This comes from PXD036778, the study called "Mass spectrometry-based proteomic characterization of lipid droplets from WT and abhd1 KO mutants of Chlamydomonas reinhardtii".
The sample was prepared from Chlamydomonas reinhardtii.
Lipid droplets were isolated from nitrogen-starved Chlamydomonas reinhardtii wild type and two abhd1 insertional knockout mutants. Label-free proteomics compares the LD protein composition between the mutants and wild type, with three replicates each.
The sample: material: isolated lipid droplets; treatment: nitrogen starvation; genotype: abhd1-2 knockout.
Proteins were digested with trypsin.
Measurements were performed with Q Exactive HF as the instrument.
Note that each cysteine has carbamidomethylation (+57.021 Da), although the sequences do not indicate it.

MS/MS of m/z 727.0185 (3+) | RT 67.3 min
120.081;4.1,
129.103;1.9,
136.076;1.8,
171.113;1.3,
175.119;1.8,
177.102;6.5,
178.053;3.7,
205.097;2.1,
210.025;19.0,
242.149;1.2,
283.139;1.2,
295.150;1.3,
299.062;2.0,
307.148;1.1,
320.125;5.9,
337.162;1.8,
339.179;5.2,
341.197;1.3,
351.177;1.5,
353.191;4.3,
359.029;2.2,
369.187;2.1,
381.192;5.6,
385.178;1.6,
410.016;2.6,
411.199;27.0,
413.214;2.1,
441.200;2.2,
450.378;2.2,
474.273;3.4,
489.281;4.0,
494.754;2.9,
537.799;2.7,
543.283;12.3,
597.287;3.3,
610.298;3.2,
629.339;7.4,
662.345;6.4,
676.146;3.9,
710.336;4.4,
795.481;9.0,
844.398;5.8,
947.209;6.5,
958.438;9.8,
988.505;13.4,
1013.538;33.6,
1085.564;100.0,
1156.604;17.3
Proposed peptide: GFDAGANVYQAPPSSLDERGK (confidence 90%)
Mods: none
Monoisotopic mass: 2178.0342 Da
Precursor error: -0.2 ppm
Share of listed intensity explained: 48%
Backbone bonds with an ion: 6 of 20
Precursor neutral mass: 2178.034 Da
Order not shown by the fragments: G1-F2, A4-Q10, P13-D17, E18-K21
Peak identities: 120.08 Imm-F | 129.10 y1-18 | 136.08 Imm-Y | 177.10 a2 | 205.10 b2 | 320.13 b3 | 489.28 y4 | 494.75 y9^2 | 543.28 y10^2 | 597.29 int. PPSSLD | 988.51 y9 | 1085.56 y10 | 1156.60 y11